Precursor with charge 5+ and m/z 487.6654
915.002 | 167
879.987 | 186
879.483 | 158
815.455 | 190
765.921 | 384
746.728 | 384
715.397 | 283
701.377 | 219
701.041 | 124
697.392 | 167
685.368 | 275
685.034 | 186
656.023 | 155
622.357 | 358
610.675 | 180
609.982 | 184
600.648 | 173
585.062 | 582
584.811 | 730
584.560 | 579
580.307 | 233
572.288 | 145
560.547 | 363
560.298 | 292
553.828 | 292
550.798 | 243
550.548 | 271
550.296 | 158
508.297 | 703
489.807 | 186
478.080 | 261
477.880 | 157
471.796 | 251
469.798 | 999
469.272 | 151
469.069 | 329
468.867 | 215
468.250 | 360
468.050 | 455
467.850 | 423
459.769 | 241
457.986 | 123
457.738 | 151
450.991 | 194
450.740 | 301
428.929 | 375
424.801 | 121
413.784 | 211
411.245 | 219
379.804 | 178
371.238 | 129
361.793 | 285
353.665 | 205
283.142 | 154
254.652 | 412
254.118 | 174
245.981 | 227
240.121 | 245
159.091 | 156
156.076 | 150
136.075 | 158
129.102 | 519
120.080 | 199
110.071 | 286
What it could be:
1. VPGQSHAQVTWHKRGGSLPVRH (0.99)
PTMs: none
Chemical formula: C107H168N38O28
Calculated mass: 2433.2890 Da
Matched intensity: 36%
Backbone bonds with an ion: 14 of 21
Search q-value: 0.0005
From protein: Basement membrane-specific heparan sulfate proteoglycan core protein (HSPG2, P98160)
Protein's organism: Homo sapiens
Observed mass: 2433.291 Da
Peak annotations: 110.071: imm. H | 156.076: y1+ | 159.091: imm. W | 254.652: y4++ | 283.142: internal-PGQ | 411.245: y3+ | 467.850: y21^5 | 468.050: y21^5 M+1 | 468.250: y21^5 M+2 | 508.297: y4+ | 553.828: y10++ | 622.357: y11++ | 656.023: y17+++ | 685.034: y18+++ | 685.368: y18+++ M+1 | 715.397: y12++ | 746.728: y20+++ | 765.921: y13++ | 815.455: y14++ | 879.483: y15++ | 879.987: y15++ M+1 | 915.002: y16++

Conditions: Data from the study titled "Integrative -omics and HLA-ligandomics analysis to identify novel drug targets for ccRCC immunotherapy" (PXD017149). Organism: Homo sapiens. HLA class I (W6/32) and class II (Tü39, L243) peptide complexes immunoaffinity purified from tissue; peptides analysed by reversed-phase nanoLC-MS/MS on LTQ Orbitrap, five technical replicates per sample; Proteome Discoverer search, unspecific cleavage, 5% FDR. Sample conditions: material: tumor tissue; clinical group: clear cell renal cell carcinoma; extract: HLA class II peptides (Tü39 and L243 immunoprecipitation). Undigested sample; no protease applied. Acquired on LTQ Orbitrap with HCD.